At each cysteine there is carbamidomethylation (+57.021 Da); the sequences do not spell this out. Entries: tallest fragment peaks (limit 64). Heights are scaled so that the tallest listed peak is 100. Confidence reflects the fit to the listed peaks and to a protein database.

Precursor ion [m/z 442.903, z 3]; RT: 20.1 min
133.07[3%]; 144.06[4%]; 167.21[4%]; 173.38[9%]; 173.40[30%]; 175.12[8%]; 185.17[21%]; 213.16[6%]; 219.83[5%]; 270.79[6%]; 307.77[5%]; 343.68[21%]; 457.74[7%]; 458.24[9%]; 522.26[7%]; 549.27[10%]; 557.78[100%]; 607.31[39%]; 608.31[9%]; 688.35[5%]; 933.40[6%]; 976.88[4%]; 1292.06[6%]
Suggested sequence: IVAELDSMHRR
Confidence in the match: 99%
Chemical formula: C55H95N19O17S
Matched intensity: 68%
Protein: Ribonuclease D (rnd, A0A0D8FRB8)
Position in protein: 204-214
Taxon: Ferrimicrobium acidiphilum
Stretches of unproven order: L5-D6, S7-R10
Peak identities: 175.12 -> y1, 185.17 -> a2, 213.16 -> b2, 343.68 -> y5^2, 457.74 -> y7^2, 522.26 -> y8^2, 549.27 -> y9-NH3^2, 557.78 -> y9^2, 607.31 -> y10^2

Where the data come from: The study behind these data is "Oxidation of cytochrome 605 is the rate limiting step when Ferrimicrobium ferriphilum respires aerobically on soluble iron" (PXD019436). Sample from Ferrimicrobium acidiphilum DSM 19497. Sample details: run type: fraction series; strain: DSM 19497; material: cells; fraction: basic reverse phase fraction 10. Digestion protease: trypsin. Acquisition: HCD on Orbitrap Fusion.